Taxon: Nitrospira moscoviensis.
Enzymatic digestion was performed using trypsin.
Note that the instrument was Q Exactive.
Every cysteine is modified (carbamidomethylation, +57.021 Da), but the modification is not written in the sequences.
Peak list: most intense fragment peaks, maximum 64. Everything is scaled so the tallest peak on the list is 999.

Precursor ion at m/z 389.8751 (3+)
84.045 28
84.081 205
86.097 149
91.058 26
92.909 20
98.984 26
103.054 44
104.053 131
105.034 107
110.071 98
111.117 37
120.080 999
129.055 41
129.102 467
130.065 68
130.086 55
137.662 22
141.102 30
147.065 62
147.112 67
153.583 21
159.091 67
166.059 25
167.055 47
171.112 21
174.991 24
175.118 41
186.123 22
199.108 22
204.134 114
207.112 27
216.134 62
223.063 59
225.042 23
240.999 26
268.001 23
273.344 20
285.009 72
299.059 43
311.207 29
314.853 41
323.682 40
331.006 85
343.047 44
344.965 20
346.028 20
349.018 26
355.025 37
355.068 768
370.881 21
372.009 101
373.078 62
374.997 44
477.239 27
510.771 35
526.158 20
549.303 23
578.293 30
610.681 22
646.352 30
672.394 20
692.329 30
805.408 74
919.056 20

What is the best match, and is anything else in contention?
FSKLNTSWGK (99%)

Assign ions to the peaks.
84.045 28 n/a
84.081 205 Imm-K-NH3
86.097 149 Imm-L/I
91.058 26 n/a
92.909 20 n/a
98.984 26 n/a
103.054 44 n/a
104.053 131 n/a
105.034 107 n/a
110.071 98 n/a
111.117 37 n/a
120.080 999 Imm-F
129.055 41 n/a
129.102 467 y1-H2O
130.065 68 n/a
130.086 55 y1-NH3
137.662 22 n/a
141.102 30 n/a
147.065 62 n/a
147.112 67 y1
153.583 21 n/a
159.091 67 Imm-W
166.059 25 n/a
167.055 47 n/a
171.112 21 n/a
174.991 24 n/a
175.118 41 n/a
186.123 22 y2-H2O
199.108 22 n/a
204.134 114 y2
207.112 27 a2
216.134 62 n/a
223.063 59 n/a
225.042 23 n/a
240.999 26 n/a
268.001 23 n/a
273.344 20 n/a
285.009 72 n/a
299.059 43 n/a
311.207 29 n/a
314.853 41 n/a
323.682 40 n/a
331.006 85 n/a
343.047 44 n/a
344.965 20 n/a
346.028 20 n/a
349.018 26 n/a
355.025 37 n/a
355.068 768 n/a
370.881 21 n/a
372.009 101 n/a
373.078 62 n/a
374.997 44 n/a
477.239 27 y4
510.771 35 y9 2+
526.158 20 n/a
549.303 23 n/a
578.293 30 y5
610.681 22 n/a
646.352 30 n/a
672.394 20 n/a
692.329 30 y6
805.408 74 y7
919.056 20 n/a

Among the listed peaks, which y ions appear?
y1, y2, y4, y5, y6, y7 and y9.

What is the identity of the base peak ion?
Identity of m/z 120.080: Imm-F - the immonium ion of phenylalanine.